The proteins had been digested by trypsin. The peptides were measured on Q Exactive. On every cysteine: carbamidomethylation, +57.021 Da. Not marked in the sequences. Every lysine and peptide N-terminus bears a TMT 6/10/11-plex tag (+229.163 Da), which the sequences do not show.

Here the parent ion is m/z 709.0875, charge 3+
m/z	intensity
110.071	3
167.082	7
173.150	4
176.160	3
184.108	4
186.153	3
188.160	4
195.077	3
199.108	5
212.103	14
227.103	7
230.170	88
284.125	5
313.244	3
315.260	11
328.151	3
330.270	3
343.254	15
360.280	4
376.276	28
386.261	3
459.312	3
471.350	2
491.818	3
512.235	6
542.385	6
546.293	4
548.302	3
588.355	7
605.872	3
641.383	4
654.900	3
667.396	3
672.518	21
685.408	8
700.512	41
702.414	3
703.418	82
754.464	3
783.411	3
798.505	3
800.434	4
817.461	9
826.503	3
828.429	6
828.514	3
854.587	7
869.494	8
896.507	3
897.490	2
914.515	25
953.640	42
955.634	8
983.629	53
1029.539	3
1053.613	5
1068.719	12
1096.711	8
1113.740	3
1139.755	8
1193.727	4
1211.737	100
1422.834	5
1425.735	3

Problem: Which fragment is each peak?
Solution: {"376.28": "y1 +K", "703.42": "y4 +PET", "817.46": "y5 +N", "914.52": "y6 +P", "1029.54": "y7 +D", "1425.74": "y11", "343.25": "b1 +L", "700.51": "b2 +K", "854.59": "b4 +PG", "983.63": "b5 +E", "1096.71": "b6 +I", "1211.74": "b7 +D", "654.90": "b8^2 +P", "1422.83": "b9 +N", "459.31": "y2-H2O", "588.36": "y3-H2O", "685.41": "y4-H2O", "800.43": "y5-NH3", "896.51": "y6-H2O", "897.49": "y6-NH3", "1193.73": "b7-H2O", "315.26": "a1", "672.52": "a2", "955.63": "a5", "1068.72": "a6", "184.11": "internal PN-CO", "199.11": "internal PE-CO", "212.10": "internal PN", "227.10": "internal PE", "284.13": "internal PGE", "328.15": "internal PET", "512.24": "internal PGEID", "641.38": "internal KPGE", "230.17": "intact tag"}

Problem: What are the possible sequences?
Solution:
1. LKPGEIDPNPETK 0.99